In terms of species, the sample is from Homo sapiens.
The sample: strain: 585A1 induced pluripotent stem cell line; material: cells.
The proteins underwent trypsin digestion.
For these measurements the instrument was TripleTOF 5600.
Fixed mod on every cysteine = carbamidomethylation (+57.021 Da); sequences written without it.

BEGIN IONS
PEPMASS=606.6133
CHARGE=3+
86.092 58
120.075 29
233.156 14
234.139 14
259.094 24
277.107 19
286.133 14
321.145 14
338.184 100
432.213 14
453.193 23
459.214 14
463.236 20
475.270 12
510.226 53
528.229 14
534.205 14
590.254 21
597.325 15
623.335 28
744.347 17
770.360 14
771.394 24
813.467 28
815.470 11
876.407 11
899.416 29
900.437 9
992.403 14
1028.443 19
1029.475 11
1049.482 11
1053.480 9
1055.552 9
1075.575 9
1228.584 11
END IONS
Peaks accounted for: {"y_2 +YR": 338.18, "y_4 +GD": 510.23, "y_7 +EFL": 899.42, "y_8 +E": 1028.44, "y_10 +SL": 1228.58, "b_6": 590.25}
Hits: {"NGDGFVSLEEFLGDYR": 0.90}
Precursor mass error: -4.8 ppm | Intensity explained: 31% | Protein: Reticulocalbin-2 (RCN2, Q14257) | Protein positions: 201-216 | Protein's organism: Homo sapiens | Order taken from the database: N1-V6, S7-L8, E10-L12, G13-D14, Y15-R16